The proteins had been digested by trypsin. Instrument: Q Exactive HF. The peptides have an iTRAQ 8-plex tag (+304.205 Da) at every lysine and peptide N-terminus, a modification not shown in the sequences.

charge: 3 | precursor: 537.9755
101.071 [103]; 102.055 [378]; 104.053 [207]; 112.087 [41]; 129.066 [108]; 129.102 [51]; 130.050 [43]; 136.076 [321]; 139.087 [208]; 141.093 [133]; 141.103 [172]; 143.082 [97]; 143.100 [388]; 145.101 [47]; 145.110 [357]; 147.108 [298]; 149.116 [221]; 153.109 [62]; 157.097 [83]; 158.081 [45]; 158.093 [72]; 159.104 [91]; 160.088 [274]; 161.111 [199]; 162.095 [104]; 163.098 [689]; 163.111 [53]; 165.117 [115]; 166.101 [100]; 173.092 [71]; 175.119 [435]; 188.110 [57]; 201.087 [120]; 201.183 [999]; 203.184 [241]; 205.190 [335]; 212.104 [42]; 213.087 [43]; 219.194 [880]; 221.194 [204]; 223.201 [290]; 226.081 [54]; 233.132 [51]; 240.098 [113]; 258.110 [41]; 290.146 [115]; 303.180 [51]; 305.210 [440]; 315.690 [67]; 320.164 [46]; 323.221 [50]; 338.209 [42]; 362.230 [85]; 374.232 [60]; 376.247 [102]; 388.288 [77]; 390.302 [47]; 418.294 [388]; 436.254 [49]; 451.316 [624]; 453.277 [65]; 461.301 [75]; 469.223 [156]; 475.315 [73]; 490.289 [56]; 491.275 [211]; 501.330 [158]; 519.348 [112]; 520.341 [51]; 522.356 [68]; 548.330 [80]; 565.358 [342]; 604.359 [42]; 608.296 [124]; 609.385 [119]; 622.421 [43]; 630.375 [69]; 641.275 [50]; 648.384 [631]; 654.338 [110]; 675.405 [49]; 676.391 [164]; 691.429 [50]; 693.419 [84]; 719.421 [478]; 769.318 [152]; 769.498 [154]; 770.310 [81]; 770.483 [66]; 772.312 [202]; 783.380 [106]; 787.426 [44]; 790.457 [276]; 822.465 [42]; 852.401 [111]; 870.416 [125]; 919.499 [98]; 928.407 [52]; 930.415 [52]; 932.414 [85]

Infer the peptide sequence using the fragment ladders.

A precursor at m/z 537.9755 with charge 3+ means a neutral mass of 1610.905 Da.

y series read C-terminus first; origin at water plus a proton (19.018):
y1 451.316: +432.298 = K(+304.21)
y2 565.358: +114.042 = N
y3 693.419: +128.061 = Q
y4 822.465: +129.046 = E
From the last y ion to the intact peptide (MH+): 789.45 = unidentified residues

b-ion ladder, read starting at the N-terminus, from a single proton (1.007):
b1 418.294: +417.287 = L/I with the terminal +304.21
b3 648.384: +230.090 = maybe E + T, or M + V; order not shown
b4 719.421: +71.037 = A
b5 790.457: +71.036 = A
b6 919.499: +129.042 = E
From the final b ion to the full peptide (MH+, water subtracted): 674.40 = unidentified residues

These singly charged ions give only part of the sequence: L[230.090 Da]AAEQNK. Read L as L or I.

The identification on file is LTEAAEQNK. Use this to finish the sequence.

TE weighs 230.090, for the gap of 230.090.
The peptide's calculated mass is 1610.909 Da.

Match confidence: high
Fragment annotation: 451.316: y1, 565.358: y2, 693.419: y3, 822.465: y4, 418.294: b1, 648.384: b3, 719.421: b4, 790.457: b5, 919.499: b6, 548.330: y2-NH3, 675.405: y3-H2O, 676.391: y3-NH3, 501.330: b2-H2O, 630.375: b3-H2O, 390.302: a1, 691.429: a4, 101.071: imm Q, 102.055: imm E, 305.210: tag ion